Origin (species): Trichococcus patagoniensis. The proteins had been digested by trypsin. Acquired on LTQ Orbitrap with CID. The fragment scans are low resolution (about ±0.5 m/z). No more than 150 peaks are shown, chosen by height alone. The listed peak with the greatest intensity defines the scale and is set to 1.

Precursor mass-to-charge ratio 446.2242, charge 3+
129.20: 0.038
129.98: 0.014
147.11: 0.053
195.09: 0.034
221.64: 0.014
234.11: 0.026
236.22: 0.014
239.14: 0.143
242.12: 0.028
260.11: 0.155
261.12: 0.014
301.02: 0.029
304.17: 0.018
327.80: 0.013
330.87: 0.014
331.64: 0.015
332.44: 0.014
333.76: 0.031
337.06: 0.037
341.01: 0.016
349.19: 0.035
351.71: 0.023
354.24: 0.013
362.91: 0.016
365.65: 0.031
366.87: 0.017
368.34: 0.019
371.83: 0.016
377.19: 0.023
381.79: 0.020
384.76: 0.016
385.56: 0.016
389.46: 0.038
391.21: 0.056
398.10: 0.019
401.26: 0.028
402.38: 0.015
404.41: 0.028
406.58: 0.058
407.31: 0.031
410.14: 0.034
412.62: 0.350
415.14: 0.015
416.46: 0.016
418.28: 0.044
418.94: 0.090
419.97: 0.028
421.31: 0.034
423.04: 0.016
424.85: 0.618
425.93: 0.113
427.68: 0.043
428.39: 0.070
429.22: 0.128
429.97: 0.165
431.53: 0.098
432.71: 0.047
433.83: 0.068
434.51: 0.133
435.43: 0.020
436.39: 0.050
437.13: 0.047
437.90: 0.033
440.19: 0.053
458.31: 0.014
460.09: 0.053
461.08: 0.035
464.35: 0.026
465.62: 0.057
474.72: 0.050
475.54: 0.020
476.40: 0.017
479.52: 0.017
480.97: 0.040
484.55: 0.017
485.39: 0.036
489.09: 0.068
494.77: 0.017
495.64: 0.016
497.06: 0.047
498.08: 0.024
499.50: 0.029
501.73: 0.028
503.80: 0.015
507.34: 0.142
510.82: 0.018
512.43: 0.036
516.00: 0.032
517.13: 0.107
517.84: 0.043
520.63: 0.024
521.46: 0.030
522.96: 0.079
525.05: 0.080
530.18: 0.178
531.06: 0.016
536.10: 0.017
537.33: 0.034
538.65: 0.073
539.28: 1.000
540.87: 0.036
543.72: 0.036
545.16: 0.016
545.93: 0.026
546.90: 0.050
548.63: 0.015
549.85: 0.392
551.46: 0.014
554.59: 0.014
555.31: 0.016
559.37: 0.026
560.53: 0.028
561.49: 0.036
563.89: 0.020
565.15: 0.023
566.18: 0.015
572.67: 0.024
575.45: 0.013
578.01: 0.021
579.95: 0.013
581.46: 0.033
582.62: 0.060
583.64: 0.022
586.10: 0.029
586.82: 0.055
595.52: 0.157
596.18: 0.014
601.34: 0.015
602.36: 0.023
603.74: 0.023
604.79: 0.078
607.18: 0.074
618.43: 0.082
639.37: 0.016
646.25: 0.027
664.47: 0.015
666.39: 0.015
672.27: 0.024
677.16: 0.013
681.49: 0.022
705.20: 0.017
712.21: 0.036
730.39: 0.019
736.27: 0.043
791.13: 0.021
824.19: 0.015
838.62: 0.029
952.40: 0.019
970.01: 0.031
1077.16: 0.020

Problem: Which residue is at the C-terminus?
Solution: Lysine, i.e. K.

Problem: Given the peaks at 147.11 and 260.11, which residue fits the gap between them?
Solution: The distance between the peaks is 113.00, which fits the residue mass of leucine or isoleucine (L/I), 113.08.

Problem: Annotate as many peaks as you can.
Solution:
y1: 147.11
y2: 260.11
y5: 607.18
y6: 736.27
y9++: 549.85
y10++: 618.43
y10+++: 412.62
b2: 239.14
b9++: 539.28
b10++: 595.52
b9-H2O++: 530.18

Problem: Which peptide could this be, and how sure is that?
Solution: THKSFEM(+15.99)AELK [near certain]